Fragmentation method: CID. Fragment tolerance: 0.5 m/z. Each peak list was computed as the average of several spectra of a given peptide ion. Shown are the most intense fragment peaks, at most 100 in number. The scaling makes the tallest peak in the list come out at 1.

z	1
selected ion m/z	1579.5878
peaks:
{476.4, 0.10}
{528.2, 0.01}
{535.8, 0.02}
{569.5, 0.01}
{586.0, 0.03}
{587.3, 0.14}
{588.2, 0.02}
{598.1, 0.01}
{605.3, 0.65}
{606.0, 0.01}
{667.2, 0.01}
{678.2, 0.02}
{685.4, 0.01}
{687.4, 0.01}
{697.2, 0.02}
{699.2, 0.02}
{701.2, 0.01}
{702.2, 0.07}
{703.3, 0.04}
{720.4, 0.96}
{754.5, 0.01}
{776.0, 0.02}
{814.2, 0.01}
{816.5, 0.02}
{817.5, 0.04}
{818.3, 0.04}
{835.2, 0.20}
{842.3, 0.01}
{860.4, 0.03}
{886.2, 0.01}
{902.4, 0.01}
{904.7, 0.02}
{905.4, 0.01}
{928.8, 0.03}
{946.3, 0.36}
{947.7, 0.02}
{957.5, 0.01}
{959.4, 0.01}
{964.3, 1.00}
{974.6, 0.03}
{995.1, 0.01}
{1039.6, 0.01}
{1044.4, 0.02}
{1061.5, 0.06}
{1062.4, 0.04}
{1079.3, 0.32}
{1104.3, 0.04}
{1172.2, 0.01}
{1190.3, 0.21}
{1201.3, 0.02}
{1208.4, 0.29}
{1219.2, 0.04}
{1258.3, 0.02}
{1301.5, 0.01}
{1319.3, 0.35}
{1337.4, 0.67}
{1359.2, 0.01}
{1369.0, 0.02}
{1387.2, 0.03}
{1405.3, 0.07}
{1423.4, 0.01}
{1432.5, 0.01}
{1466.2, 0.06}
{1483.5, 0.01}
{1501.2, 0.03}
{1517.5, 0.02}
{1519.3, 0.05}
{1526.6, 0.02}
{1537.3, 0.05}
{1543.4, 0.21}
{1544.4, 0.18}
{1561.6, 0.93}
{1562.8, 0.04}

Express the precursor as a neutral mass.
That works out to 1578.581 Da: (m/z − 1.00728) × 1.

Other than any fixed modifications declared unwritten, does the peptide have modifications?
Modifications to report: none.

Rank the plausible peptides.
LEEEDEDDEDGER (very high, 99%)

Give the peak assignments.
y8+ (964.3); y6+ (720.4); precursor-H2O+ (1561.6); y11+ (1337.4); y5+ (605.3); y8-H2O+ (946.3); y11-H2O+ (1319.3); y9+ (1079.3); y10+ (1208.4); y10-H2O+ (1190.3); y7+ (835.2); y5-H2O+ (587.3); y4+ (476.4); b11-H2O+ (1258.3); b10-H2O+ (1201.3); y5-H2O+ isotope (588.2)

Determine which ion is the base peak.
The ion y8+ gives the peak at m/z 964.3; it corresponds to the last 8 residues (EDDEDGER), charge 1+.